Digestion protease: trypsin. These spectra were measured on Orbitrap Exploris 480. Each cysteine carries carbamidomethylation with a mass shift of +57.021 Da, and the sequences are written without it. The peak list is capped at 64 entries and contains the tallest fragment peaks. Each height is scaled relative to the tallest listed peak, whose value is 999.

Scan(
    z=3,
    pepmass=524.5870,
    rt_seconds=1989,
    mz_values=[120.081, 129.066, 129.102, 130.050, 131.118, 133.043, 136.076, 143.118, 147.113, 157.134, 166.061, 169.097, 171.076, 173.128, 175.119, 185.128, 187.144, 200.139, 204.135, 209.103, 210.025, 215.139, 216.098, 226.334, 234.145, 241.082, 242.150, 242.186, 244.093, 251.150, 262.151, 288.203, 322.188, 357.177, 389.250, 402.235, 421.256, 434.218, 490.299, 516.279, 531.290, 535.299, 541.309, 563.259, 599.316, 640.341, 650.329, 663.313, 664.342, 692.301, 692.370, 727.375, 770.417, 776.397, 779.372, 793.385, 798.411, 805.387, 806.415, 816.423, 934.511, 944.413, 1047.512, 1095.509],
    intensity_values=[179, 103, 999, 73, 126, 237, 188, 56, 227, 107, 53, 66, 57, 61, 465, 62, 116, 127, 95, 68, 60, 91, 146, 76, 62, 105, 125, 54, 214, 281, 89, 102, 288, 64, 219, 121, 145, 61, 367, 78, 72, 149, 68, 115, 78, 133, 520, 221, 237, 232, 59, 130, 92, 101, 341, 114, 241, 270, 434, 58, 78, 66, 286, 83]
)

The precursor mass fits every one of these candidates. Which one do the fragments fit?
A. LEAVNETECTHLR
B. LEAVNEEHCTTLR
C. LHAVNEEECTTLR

Option C: LHAVNEEECTTLR.

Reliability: 0.99
Matched peaks:
133.043	imm(C(cam))
175.119	y(1)+
251.150	b(2)+
288.203	y(2)+
322.188	b(3)+
389.250	y(3)+
421.256	b(4)+
490.299	y(4)+
535.299	b(5)+
650.329	y(5)+
664.342	b(6)+
779.372	y(6)+
793.385	b(7)+